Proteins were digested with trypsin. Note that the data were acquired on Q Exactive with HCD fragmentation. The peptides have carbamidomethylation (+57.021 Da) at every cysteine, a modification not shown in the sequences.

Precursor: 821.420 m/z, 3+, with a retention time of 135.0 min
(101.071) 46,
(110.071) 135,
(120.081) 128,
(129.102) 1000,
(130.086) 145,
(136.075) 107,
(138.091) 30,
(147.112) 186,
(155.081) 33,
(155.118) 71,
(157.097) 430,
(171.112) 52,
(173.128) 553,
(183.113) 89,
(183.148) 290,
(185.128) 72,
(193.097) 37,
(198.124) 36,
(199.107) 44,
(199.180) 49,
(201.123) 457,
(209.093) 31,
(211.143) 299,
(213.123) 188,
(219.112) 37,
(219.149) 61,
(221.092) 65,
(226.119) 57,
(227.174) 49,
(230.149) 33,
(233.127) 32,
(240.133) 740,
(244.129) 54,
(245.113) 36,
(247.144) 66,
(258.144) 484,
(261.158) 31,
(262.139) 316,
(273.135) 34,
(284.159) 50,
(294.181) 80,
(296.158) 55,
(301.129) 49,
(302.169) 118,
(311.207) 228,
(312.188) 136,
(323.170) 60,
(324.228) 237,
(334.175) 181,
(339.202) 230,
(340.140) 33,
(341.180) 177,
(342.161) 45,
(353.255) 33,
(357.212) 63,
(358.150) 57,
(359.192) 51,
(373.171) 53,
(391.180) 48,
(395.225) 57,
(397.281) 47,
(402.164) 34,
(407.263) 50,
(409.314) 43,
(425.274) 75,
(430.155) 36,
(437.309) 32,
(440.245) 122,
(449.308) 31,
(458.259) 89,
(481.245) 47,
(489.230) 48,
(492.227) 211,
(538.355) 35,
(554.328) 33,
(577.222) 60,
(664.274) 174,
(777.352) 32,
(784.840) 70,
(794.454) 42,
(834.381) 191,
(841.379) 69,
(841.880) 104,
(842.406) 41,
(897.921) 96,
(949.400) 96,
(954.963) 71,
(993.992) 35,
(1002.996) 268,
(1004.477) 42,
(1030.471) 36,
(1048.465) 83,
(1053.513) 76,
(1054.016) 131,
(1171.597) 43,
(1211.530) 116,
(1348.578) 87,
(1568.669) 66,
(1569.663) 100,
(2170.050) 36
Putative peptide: GVTVTPLLLGYHYVDGIGDTEDK (confidence 0.99)
Modified residues: none
Calculated monoisotopic mass: 2461.2377 Da
Share of listed intensity explained: 80%
Cleavages seen: 18 of 22
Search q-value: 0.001
Precursor neutral mass: 2461.238 Da
Cleavage: one end was not made by the enzyme
Peak assignments:
- 110.071: immonium H
- 129.102: a2
- 130.086: y1-17
- 136.075: immonium Y
- 147.112: y1
- 157.097: b2
- 171.112: internal LG
- 173.128: internal VT-28
- 183.113: internal VT-18
- 183.148: internal PL-28
- 193.097: internal GY-28
- 199.107: internal TP
- 199.180: internal LL-28
- 201.123: internal VT
- 211.143: internal PL
- 221.092: internal GY
- 227.174: internal LL
- 230.149: a3
- 240.133: b3-18
- 244.129: y2-18
- 245.113: y2-17
- 258.144: b3
- 262.139: y2
- 273.135: internal YH-28
- 284.159: internal TVT-18
- 294.181: internal TPL-18
- 301.129: internal YH
- 302.169: internal TVT
- 312.188: internal TPL
- 324.228: internal PLL
- 334.175: internal LGY
- 339.202: b4-18
- 357.212: b4
- 358.150: internal GYH
- 373.171: y3-18
- 391.180: y3
- 397.281: internal LLLG
- 425.274: internal TPLL
- 437.309: internal PLLL
- 440.245: b5-18
- 458.259: b5
- 492.227: y4
- 664.274: y6
- 777.352: y7
- 784.840: y14(2+)
- 834.381: y8
- 841.379: y15(2+)
- 841.880: y15(2+) 13C
- 897.921: y16(2+)
- 949.400: y9
- 993.992: y18-18(2+)
- 1002.996: y18(2+)
- 1030.471: y10-18
- 1048.465: y10
- 1053.513: y19(2+)
- 1054.016: y19(2+) 13C
- 1211.530: y11
- 1348.578: y12
- 1568.669: y14
- 1569.663: y14 13C